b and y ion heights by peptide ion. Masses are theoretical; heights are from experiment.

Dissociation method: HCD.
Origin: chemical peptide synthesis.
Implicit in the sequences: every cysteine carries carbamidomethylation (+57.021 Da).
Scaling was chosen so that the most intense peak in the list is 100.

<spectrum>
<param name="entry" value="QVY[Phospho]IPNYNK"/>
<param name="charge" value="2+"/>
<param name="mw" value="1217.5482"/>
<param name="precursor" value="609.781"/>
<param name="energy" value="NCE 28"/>
<mz>1090.50 1072.45 991.43 748.40 635.31 584.25 545.75 538.26 471.16 424.22 261.16 228.13 147.11</mz>
<y>2 1 27 9 100 3 2 8 4 10 12 5 6</y>
<ion>"y8" "b8" "y7" "y6" "y5" "b4" "y8++" "y4" "b3" "y3" "y2" "b2" "y1"</ion>
</spectrum>

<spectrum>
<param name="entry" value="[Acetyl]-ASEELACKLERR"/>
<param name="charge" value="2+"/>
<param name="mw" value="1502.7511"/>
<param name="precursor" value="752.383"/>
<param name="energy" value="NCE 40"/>
<mz>1329.65 1044.50 932.51 861.47 701.44 695.86 652.34 643.29 587.82 573.35 572.26 523.30 466.76 460.26 459.17 431.24 331.22 330.13 201.09 175.12</mz>
<y>2 2 5 4 3 3 2 3 9 3 14 15 10 3 47 4 19 54 38 100</y>
<ion>"b11" "b9" "y7" "y6" "y5" "y11++" "y10++" "b6" "y9++" "y4" "b5" "y8++" "y7++" "y3" "b4" "y6++" "y2" "b3" "b2" "y1"</ion>
</spectrum>

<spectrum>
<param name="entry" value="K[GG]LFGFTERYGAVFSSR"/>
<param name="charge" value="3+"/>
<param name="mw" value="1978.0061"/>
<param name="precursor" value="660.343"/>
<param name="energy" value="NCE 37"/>
<mz>886.44 868.94 812.40 738.87 723.38 710.35 666.36 636.82 595.32 586.30 521.78 503.30 496.25 356.23 349.18 262.15 175.12</mz>
<y>10 30 100 35 8 6 2 4 3 2 7 4 4 4 2 2 8</y>
<ion>"y8" "y15++" "y14++" "y13++" "y7" "y12++" "y6" "y11++" "y5" "y10++" "y9++" "b3" "y4" "b2" "y3" "y2" "y1"</ion>
</spectrum>

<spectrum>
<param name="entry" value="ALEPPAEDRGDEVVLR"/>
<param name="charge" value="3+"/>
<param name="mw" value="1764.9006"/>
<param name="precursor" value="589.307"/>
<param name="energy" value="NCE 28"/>
<mz>791.40 726.88 678.35 629.82 615.38 594.30 529.78 486.34 472.27 314.17 185.13 175.12</mz>
<y>26 100 38 6 2 3 4 1 2 3 17 1</y>
<ion>"y14++" "y13++" "y12++" "y11++" "y5" "y10++" "y9++" "y4" "y8++" "b3" "b2" "y1"</ion>
</spectrum>

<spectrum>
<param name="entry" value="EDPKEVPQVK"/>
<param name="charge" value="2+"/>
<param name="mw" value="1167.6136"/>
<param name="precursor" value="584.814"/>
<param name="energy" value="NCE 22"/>
<mz>699.40 520.29 471.29 462.78</mz>
<y>3 3 3 100</y>
<ion>"y6" "y9++" "y4" "y8++"</ion>
</spectrum>

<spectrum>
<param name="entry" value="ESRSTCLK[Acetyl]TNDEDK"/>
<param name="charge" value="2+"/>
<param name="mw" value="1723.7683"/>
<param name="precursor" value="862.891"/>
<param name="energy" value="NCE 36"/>
<mz>1578.67 1463.64 1334.60 1004.49 891.41 834.38 721.30 620.25 506.21 391.18 262.14 147.11</mz>
<y>32 12 86 98 14 55 90 15 34 34 100 76</y>
<ion>"b13" "b12" "b11" "y8" "y7" "b7" "y6" "y5" "y4" "y3" "y2" "y1"</ion>
</spectrum>

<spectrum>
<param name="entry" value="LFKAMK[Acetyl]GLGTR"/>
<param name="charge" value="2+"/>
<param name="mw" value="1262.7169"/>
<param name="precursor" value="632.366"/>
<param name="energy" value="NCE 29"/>
<mz>1003.57 931.54 875.48 818.46 804.44 761.44 673.40 591.33 575.82 503.29 502.29 460.29 389.25 333.19 276.17 261.16 175.12</mz>
<y>39 2 93 2 42 8 23 3 37 26 100 18 7 8 12 11 9</y>
<ion>"y9" "b8" "y8" "b7" "y7" "b6" "y6" "b5" "y10++" "y5" "y9++" "b4" "b3" "y3" "y2" "b2" "y1"</ion>
</spectrum>

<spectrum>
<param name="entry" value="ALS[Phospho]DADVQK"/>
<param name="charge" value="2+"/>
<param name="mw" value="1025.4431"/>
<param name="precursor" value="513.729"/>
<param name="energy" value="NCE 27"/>
<mz>955.41 842.33 675.33 653.22 560.30 489.27 478.21 467.15 374.24 352.13 275.17 185.13 147.11</mz>
<y>2 100 25 5 25 15 21 2 15 8 14 39 17</y>
<ion>"y8" "y7" "y6" "b6" "y5" "y4" "y8++" "b4" "y3" "b3" "y2" "b2" "y1"</ion>
</spectrum>

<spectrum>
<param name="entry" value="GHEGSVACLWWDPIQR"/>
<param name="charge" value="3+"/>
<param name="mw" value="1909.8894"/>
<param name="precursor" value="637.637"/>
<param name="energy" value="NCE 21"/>
<mz>1398.59 1113.58 1097.48 1000.50 927.44 911.40 868.90 814.42 798.32 748.32 699.80 642.28 628.34 567.25 557.30 549.25 513.31 500.75 456.21 416.26 407.71 399.66 324.13 319.65 314.67 303.18 257.16 195.09 175.12</mz>
<y>2 5 24 36 2 54 2 100 22 1 9 15 77 5 5 38 62 27 20 2 21 11 1 2 3 4 13 2 7</y>
<ion>"b12" "y8" "b10" "y7" "y15++" "b9" "b15++" "y6" "b8" "b13++" "b12++" "b11++" "y5" "b6" "y8++" "b10++" "y4" "y7++" "b9++" "y3" "y6++" "b8++" "b3" "b7++" "y5++" "y2" "y4++" "b2" "y1"</ion>
</spectrum>

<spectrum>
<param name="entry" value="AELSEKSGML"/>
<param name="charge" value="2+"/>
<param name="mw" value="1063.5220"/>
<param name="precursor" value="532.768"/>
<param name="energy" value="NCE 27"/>
<mz>993.49 933.43 864.45 802.39 751.37 664.33 535.29 530.25 497.25 467.22 432.73 407.20 373.19 314.17 263.14 201.09 132.10</mz>
<y>2 20 93 10 100 26 14 1 1 3 22 1 12 19 4 96 24</y>
<ion>"y9" "b9" "y8" "b8" "y7" "y6" "y5" "b5" "y9++" "b9++" "y8++" "y4" "b7++" "b3" "y2" "b2" "y1"</ion>
</spectrum>

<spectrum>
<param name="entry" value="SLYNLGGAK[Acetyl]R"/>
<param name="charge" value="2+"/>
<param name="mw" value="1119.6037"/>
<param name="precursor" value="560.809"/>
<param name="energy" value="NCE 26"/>
<mz>920.49 757.43 648.34 643.39 591.31 530.30 478.23 473.28 460.75 416.26 379.22 364.19 345.22 322.20 201.12 175.12</mz>
<y>31 39 1 29 11 100 10 16 15 3 1 8 3 1 18 4</y>
<ion>"y8" "y7" "b6" "y6" "b5" "y5" "b4" "y4" "y8++" "y3" "y7++" "b3" "y2" "y6++" "b2" "y1"</ion>
</spectrum>

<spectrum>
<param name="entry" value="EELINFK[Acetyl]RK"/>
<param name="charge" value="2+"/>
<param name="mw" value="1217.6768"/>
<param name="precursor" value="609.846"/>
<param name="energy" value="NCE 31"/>
<mz>1089.64 1072.58 960.60 847.51 734.43 620.39 599.30 545.32 485.26 480.80 473.32 424.26 372.18 367.72 310.70 303.21 259.09 147.11</mz>
<y>1 3 22 44 100 27 1 15 3 49 12 23 36 14 1 8 64 3</y>
<ion>"y8" "b8" "y7" "y6" "y5" "y4" "b5" "y8++" "b4" "y7++" "y3" "y6++" "b3" "y5++" "y4++" "y2" "b2" "y1"</ion>
</spectrum>